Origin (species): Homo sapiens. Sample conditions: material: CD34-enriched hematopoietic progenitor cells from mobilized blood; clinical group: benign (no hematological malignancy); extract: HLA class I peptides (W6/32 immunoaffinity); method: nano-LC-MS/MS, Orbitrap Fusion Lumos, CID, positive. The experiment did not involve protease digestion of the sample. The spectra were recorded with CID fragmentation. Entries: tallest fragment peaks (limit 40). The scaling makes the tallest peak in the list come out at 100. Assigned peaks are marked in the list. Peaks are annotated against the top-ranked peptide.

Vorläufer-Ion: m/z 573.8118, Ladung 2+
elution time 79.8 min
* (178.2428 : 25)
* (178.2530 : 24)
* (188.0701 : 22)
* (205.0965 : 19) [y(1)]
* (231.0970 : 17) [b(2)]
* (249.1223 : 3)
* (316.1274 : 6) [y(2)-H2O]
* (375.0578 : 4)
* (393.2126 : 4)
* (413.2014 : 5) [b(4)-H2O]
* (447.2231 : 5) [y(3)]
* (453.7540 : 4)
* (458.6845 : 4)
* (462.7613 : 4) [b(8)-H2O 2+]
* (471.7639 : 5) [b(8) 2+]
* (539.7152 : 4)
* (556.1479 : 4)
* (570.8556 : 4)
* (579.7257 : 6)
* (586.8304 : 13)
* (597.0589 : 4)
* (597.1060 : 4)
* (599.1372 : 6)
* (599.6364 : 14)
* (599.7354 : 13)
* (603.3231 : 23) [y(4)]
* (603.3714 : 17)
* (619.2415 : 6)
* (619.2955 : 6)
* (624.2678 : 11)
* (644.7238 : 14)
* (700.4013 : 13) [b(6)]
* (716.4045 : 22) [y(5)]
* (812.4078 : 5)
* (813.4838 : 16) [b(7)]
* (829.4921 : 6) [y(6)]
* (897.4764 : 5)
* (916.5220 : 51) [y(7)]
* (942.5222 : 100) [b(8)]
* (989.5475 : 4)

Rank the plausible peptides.
TESLLRLEW (confidence 99%)

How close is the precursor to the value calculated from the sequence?
By calculation the m/z is 573.8113, which means an error of +0.8 ppm.

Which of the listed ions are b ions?
b2, b6, b7 and b8.

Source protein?
tRNA (32-2'-O)-methyltransferase regulator THADA (THADA, Q6YHU6), residues 441 to 449.

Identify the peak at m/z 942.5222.
The identity of the m/z 942.5222 peak is b(8): the first 8 residues (TESLLRLE), charge 1+.